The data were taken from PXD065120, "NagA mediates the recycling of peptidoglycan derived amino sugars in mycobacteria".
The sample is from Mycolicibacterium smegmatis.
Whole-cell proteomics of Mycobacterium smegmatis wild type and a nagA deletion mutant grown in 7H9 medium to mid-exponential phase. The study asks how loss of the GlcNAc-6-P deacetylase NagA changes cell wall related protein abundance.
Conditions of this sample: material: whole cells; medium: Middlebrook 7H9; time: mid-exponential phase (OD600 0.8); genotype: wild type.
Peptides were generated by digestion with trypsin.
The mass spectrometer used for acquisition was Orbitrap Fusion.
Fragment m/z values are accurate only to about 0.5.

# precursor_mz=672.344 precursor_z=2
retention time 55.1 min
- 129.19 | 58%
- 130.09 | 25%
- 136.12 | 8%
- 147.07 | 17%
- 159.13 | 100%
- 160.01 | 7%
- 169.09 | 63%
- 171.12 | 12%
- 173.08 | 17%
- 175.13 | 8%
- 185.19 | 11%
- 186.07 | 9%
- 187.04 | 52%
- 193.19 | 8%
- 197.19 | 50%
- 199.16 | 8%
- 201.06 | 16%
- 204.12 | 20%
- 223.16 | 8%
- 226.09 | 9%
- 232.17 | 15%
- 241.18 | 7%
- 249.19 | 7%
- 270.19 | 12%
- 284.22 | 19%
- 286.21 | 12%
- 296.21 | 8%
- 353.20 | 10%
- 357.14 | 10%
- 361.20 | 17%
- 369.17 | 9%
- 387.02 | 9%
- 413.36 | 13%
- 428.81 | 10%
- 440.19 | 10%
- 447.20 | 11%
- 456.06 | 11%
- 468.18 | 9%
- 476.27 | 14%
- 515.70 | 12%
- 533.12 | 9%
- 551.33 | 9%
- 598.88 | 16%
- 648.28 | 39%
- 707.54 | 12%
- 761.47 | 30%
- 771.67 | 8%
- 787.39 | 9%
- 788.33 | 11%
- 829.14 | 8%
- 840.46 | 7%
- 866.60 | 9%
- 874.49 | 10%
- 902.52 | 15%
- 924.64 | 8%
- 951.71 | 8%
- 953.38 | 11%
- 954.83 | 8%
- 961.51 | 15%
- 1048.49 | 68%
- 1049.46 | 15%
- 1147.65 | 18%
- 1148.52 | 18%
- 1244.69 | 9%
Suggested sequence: VPVSSLLGDDEGR
Match probability: 99%
PTMs: none; Molecular formula: C56H94N16O22; Matched intensity: 35%; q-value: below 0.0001; Neutral mass: 1342.673 Da; Order taken from the database: G8-D9
Peak assignments: 175.13 [y_1]; 232.17 [y_2]; 361.20 [y_3]; 476.27 [y_4]; 648.28 [y_6]; 761.47 [y_7]; 874.49 [y_8]; 961.51 [y_9]; 1048.49 [y_10]; 1147.65 [y_11]; 1244.69 [y_12]; 197.19 [b_2]; 296.21 [b_3]; 169.09 [a_2]; 840.46 [a_9]; 1049.46 [y_10 isotope]